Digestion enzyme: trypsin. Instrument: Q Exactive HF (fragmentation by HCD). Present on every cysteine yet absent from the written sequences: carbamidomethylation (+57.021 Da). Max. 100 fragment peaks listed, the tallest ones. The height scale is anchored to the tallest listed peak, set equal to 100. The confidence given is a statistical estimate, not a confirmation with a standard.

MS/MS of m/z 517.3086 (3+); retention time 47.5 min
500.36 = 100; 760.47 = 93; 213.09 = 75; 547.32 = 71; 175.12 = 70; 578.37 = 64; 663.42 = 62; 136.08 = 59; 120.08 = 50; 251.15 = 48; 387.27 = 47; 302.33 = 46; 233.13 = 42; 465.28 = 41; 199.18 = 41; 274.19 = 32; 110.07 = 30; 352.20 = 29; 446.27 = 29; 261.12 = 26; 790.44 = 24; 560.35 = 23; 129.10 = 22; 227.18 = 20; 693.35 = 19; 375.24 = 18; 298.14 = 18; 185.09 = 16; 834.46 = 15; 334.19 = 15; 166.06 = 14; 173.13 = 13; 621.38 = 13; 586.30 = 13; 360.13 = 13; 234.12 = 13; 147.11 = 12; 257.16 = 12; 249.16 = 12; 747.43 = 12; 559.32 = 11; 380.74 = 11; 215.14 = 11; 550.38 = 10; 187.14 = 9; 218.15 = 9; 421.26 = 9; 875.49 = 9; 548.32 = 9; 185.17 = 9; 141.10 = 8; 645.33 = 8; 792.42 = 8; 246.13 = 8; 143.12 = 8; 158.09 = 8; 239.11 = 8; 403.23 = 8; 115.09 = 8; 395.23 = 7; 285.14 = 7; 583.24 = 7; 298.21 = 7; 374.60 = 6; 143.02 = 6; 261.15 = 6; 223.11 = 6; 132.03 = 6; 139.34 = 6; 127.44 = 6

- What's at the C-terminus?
  Arginine [R].

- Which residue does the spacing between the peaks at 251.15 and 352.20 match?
  For a gap of 101.05, the match is threonine (T), with residue mass 101.05.

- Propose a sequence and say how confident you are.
  IHTLLPDPYLIVR (0.99)

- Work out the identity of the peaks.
  - 500.36: y_4
- 760.47: y_6
- 213.09: internal PD
- 175.12: y_1
- 578.37: b_5
- 663.42: y_5
- 136.08: imm. Y
- 251.15: b_2
- 387.27: y_3
- 233.13: internal PY-CO
- 465.28: b_4
- 199.18: internal LL-CO
- 274.19: y_2
- 110.07: imm. H
- 352.20: b_3
- 261.12: internal PY
- 790.44: b_7
- 560.35: b_5-H2O
- 227.18: internal LL
- 185.09: internal PD-CO
- 334.19: b_3-H2O
- 257.16: y_2-NH3
- 380.74: y_6++
- 215.14: internal TL
- 187.14: internal TL-CO
- 875.49: y_7
- 158.09: y_1-NH3
- 239.11: internal HT

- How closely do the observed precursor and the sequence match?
  By calculation the m/z is 517.3082, which means an error of +0.8 ppm.

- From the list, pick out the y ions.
  y1, y2, y3, y4, y5, y6 and y7.

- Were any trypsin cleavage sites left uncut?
  It has none.

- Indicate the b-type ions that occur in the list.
  b2, b3, b4, b5 and b7.